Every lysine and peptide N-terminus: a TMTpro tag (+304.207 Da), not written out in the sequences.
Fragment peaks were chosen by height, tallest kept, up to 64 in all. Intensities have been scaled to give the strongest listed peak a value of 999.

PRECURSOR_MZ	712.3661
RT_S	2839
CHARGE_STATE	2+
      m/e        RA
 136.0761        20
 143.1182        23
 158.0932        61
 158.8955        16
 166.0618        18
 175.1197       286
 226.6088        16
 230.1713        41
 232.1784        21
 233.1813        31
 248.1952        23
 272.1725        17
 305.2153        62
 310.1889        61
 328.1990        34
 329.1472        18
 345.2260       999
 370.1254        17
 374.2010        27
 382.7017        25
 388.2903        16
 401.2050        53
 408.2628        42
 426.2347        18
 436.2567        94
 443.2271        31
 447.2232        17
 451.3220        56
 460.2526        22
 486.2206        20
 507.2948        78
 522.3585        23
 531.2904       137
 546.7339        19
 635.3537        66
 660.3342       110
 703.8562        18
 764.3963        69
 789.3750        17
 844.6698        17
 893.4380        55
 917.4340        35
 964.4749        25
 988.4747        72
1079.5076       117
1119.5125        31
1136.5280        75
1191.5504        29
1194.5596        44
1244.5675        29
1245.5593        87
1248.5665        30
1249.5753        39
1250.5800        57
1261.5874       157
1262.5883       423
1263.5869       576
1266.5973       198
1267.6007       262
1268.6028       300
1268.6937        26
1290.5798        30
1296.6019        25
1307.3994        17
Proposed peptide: MAQEEADGIR, 0.99
Calculated monoisotopic mass: 1422.7098 Da; Mass error: +5.5 ppm; Intensity explained: 46%; Bonds covered: 9 of 9
Peaks accounted for: y1-NH3 = 158.0932, y1 = 175.1197, whole tag = 305.2153, y3-NH3 = 328.1990, int. AQE = 329.1472, y3 = 345.2260, a1 = 408.2628, b1 = 436.2567, y4-NH3 = 443.2271, y4 = 460.2526, b2 = 507.2948, y5 = 531.2904, b3 = 635.3537, y6 = 660.3342, prec-NH3^2+ = 703.8562, b4 = 764.3963, y7 = 789.3750, b5 = 893.4380, y8 = 917.4340, b6 = 964.4749, y9 = 988.4747, b7 = 1079.5076, b8 = 1136.5280

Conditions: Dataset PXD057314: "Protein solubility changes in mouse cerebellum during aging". Sample origin: Mus musculus. The sample: run type: fraction series; material: cerebellum; fraction: 30. Proteolysis was carried out with trypsin. MS2 spectra: HCD, acquired on Orbitrap Exploris 480.